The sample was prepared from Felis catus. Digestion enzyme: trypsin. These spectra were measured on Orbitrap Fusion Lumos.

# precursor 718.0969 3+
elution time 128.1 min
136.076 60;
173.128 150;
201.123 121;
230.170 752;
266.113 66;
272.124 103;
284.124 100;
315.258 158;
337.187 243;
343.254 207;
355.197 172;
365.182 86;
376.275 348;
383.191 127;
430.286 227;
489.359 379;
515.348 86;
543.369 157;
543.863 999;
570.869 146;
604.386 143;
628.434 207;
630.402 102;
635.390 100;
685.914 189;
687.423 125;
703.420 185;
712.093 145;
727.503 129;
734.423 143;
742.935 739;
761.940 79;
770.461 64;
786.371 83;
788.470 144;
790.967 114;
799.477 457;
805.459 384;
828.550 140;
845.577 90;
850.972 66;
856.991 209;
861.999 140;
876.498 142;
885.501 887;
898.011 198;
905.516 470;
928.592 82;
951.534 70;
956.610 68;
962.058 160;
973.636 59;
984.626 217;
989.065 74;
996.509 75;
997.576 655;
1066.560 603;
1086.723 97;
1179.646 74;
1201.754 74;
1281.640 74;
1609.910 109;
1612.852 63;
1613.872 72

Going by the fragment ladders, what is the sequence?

Precursor m/z 718.0969 at 3+ works out to 2151.269 Da neutral mass.

y series | from C-terminus | start H2O + H+ (19.018):
y1 376.275: +357.257 = K(+229.16)
y 845.577: +469.302 = a gap of unknown composition
y 973.636: +128.059 = Q
y 1086.723: +113.087 = L/I
y 1201.754: +115.031 = D
y 1609.910: +408.156 = a gap of unknown composition
MH+ exceeds the last y ion by 542.37, corresponding to a gap of unknown composition

b ladder from the N-terminus, baseline proton = 1.007:
b1 343.254: +342.247 = L/I with the terminal +229.16
b2 430.286: +87.032 = S
b3 543.369: +113.083 = L/I
b4 630.402: +87.033 = S
b5 687.423: +57.021 = G
b6 788.470: +101.047 = T
b7 951.534: +163.064 = Y
b8 1066.560: +115.026 = D
b9 1179.646: +113.086 = L/I

That gives (+229.16)-LSLSGTYDLQ(469.302 Da)K(+229.16); these steps do not settle the rest. Each L may be isoleucine.

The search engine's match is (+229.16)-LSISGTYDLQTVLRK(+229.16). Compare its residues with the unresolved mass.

Gap 469.302 -> TVLR (469.301)
Peptide mass: 2151.267 Da (calculated).

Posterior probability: 0.98
Ion assignments: 376.28 is y1; 845.58 is y5; 973.64 is y6; 1086.72 is y7; 543.86 is y7 2+; 1201.75 is y8; 761.94 is y11 2+; 1609.91 is y12; 805.46 is y12 2+; 862.00 is y13 2+; 905.52 is y14 2+; 343.25 is b1; 430.29 is b2; 543.37 is b3; 630.40 is b4; 687.42 is b5; 788.47 is b6; 951.53 is b7; 1066.56 is b8; 1179.65 is b9; 515.35 is y2-NH3; 628.43 is y3-NH3; 727.50 is y4-NH3; 828.55 is y5-NH3; 956.61 is y6-NH3; 770.46 is b6-H2O; 315.26 is a1; 712.09 is prec-H2O 3+; 173.13 is internal SI-CO; 201.12 is internal SI; 136.08 is immonium Y; 230.17 is tag ion